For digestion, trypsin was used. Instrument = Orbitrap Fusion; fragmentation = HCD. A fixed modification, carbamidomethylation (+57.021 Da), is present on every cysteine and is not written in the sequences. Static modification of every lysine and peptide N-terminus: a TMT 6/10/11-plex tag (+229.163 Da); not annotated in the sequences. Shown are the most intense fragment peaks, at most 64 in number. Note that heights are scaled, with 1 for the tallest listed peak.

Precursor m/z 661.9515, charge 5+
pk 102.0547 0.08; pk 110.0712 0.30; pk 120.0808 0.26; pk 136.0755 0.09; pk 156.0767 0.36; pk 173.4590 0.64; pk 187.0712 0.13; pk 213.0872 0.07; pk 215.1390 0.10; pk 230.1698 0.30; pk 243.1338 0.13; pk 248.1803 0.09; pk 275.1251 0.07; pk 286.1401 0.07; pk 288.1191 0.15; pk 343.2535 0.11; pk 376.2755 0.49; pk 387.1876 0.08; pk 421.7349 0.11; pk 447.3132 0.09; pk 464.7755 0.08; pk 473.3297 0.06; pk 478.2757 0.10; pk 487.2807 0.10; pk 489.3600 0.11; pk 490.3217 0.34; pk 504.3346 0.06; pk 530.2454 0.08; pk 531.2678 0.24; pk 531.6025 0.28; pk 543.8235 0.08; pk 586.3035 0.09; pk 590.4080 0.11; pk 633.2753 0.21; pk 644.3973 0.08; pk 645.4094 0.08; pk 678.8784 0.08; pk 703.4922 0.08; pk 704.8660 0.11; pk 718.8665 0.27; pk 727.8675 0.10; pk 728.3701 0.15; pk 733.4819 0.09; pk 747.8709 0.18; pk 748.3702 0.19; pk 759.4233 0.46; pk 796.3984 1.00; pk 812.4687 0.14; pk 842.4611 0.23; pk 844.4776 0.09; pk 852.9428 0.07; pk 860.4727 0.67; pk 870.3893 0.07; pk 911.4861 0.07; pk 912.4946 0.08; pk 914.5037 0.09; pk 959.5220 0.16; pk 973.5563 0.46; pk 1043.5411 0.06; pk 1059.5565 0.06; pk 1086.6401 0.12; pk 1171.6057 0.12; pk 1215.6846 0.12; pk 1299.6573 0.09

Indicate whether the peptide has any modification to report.
No modifications to list.

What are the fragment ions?
E immonium at 102.0547 | H immonium at 110.0712 | F immonium at 120.0808 | y1 at 156.0767 | int. GE at 187.0712 | int. PD at 213.0872 | int. TI at 215.1390 | intact tag at 230.1698 | int. LE at 243.1338 | y2-H2O at 275.1251 | int. GEV at 286.1401 | int. ETG at 288.1191 | b1 at 343.2535 | int. GDTI at 387.1876 | b2 at 490.3217 | y11+++ at 531.2678 | y11+++ isotope at 531.6025 | y5 at 633.2753 | b4 at 644.3973 | y10++ at 747.8709 | y10++ isotope at 748.3702 | b5 at 759.4233 | y11++ at 796.3984 | b6-H2O at 842.4611 | y12++ at 852.9428 | b6 at 860.4727 | int. PPMKEF at 959.5220 | b7 at 973.5563 | b8 at 1086.6401 | b9 at 1215.6846

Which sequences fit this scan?
IFPGDTILETGEVIPPMKEFPDQHH [very high, 99%]

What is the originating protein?
NADH dehydrogenase [ubiquinone] 1 beta subcomplex subunit 6 (NDUFB6, O95139), residues 104 to 128.